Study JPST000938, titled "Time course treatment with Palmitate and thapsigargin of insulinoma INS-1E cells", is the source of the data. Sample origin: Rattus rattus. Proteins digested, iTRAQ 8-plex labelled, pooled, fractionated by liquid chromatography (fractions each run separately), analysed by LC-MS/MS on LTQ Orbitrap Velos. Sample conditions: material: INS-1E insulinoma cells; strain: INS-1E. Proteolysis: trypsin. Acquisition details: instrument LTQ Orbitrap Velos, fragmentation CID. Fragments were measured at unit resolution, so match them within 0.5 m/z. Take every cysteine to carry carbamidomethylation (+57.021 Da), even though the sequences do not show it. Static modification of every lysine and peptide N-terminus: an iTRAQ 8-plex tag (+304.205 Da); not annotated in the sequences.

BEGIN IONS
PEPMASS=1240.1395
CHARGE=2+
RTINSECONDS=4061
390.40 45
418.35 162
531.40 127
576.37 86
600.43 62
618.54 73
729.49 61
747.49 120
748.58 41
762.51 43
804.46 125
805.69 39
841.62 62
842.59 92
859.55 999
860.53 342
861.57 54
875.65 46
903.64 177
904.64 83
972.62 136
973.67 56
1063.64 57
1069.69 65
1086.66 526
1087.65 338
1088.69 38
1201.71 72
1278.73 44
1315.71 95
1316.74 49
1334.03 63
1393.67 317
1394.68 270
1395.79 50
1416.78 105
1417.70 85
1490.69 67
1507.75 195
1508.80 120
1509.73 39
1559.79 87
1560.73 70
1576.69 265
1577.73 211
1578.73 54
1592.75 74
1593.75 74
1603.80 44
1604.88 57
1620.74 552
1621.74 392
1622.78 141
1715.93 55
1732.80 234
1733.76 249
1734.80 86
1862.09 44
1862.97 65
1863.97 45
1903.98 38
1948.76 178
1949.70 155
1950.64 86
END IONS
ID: LLSEGVCTNDNIPSVSSINR (firm, 99%)
Calculated monoisotopic mass: 2478.2691 Da
Explained intensity: 88%
Backbone bonds with an ion: 14 of 19
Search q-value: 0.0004
From protein: Paired box protein Pax-6 (Pax6, P63016)
Measured neutral mass: 2478.264 Da
Order not shown by the fragments: S14-V15, S16-R20
Explained peaks:
576.37 y5
762.51 y7
859.55 y8
972.62 y9
1086.66 y10
1201.71 y11
1315.71 y12
1416.78 y13
1576.69 y14
1732.80 y16
1948.76 y18
418.35 b1
531.40 b2
618.54 b3
747.49 b4
804.46 b5
903.64 b6
1063.64 b7
1278.73 b9
1393.67 b10
1507.75 b11
1620.74 b12
1903.98 b15
841.62 y8-H2O
1069.69 y10-NH3
1559.79 y14-NH3
1715.93 y16-NH3
600.43 b3-H2O
729.49 b4-H2O
1490.69 b11-NH3
1603.80 b12-NH3
390.40 a1
875.65 a6
748.58 b4 13C
860.53 y8 13C
904.64 b6 13C
973.67 y9 13C
1087.65 y10 13C
1316.74 y12 13C
1394.68 b10 13C
1417.70 y13 13C
1508.80 b11 13C
1560.73 y14-NH3 13C
1577.73 y14 13C
1621.74 b12 13C
1733.76 y16 13C
1949.70 y18 13C